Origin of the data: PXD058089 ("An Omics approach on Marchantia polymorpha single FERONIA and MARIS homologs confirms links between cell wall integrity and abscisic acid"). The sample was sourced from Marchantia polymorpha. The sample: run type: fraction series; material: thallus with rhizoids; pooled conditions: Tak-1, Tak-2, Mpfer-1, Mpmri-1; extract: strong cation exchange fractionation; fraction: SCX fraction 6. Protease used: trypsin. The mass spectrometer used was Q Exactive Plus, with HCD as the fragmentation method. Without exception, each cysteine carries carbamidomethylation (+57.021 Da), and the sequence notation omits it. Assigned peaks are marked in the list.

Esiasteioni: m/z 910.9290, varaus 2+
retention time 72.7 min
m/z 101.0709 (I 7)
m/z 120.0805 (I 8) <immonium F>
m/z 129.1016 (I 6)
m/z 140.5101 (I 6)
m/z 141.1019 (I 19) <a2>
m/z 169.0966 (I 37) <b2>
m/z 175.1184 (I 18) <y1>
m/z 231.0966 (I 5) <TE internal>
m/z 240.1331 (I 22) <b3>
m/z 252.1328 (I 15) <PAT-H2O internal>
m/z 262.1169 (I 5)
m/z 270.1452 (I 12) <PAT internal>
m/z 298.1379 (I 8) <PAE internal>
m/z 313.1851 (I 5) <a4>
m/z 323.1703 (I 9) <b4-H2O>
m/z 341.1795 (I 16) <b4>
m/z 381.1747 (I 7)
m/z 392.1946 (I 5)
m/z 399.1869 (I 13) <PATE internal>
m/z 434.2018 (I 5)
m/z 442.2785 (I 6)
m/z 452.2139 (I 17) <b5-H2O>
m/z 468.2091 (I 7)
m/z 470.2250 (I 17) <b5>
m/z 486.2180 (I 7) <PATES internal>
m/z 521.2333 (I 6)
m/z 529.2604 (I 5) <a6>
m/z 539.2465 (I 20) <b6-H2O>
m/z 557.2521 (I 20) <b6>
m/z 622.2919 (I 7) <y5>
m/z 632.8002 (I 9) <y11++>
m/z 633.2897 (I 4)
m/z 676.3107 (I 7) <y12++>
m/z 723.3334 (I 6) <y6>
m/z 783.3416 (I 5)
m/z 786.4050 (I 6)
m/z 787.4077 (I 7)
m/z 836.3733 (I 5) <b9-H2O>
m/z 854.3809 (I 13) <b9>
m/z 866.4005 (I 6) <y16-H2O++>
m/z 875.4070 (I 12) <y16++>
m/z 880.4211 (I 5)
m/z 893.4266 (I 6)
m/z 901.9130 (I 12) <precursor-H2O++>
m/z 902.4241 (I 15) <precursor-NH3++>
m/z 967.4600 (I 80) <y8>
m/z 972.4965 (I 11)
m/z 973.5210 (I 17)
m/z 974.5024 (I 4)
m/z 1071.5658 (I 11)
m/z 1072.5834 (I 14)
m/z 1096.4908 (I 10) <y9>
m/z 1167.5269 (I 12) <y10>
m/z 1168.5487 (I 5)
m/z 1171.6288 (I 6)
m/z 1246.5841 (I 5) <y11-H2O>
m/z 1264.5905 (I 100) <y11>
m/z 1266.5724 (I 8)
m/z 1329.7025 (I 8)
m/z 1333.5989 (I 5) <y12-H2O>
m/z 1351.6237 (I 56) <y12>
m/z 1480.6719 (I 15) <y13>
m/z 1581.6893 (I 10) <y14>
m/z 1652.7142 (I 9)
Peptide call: APATESPAEPFTSSSWR (prob. 99%)
Molecular formula: C80H117N21O28
Mass error: +3.2 ppm
Intensity explained: 78%
Cleavages seen: 12 of 16
From protein: Uncharacterized protein (AXG93_2584s1480, A0A176VGN8)
Residues: 283-299
Organism: Marchantia polymorpha
Order not shown by the fragments: P10-F11, S13-W16